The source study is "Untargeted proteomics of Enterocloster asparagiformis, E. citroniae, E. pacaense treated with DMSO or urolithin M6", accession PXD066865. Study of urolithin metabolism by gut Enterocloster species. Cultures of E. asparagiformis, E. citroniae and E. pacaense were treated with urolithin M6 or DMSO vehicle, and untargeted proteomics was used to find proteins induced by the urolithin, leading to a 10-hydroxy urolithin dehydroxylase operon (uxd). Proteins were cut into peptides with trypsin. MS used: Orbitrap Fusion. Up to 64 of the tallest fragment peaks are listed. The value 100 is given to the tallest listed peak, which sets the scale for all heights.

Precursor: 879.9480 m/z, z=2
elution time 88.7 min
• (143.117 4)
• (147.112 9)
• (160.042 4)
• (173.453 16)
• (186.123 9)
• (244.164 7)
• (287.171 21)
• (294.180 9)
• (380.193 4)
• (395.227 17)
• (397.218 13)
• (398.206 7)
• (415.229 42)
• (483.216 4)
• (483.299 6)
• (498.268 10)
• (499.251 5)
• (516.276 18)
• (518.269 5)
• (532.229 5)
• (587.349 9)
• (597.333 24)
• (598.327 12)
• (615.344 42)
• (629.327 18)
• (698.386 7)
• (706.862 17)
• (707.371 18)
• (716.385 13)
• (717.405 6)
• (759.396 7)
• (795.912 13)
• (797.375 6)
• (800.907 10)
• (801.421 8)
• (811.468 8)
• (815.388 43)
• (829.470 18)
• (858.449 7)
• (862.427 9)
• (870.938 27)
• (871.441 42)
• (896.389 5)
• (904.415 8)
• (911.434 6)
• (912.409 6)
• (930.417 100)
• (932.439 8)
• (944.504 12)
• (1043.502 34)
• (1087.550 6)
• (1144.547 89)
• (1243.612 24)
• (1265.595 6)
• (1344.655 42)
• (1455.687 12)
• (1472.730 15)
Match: TGKQTVTIDGESFTFK
Est. probability: 99%
Alternative assignments: n/a
Bond coverage: 12 of 15; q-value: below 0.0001; Taxon: [Clostridium] asparagiforme; Observed mass: 1757.881 Da
Ions assigned:
147.112  y1
186.123  GK internal
287.171  b3
294.180  y2
395.227  y3
397.218  b4-H2O
398.206  b4-NH3
415.229  b4
498.268  b5-H2O
499.251  b5-NH3
516.276  b5
587.349  a6
597.333  b6-H2O
615.344  b6
629.327  y5
698.386  b7-H2O
716.385  b7
797.375  y7-H2O
800.907  y14(2+)
811.468  b8-H2O
815.388  y7
829.470  b8
870.938  precursor-H2O(2+)
871.441  precursor-NH3(2+)
912.409  y8-H2O
930.417  y8
944.504  b9
1043.502  y9
1144.547  y10
1243.612  y11
1344.655  y12
1455.687  y13-NH3
1472.730  y13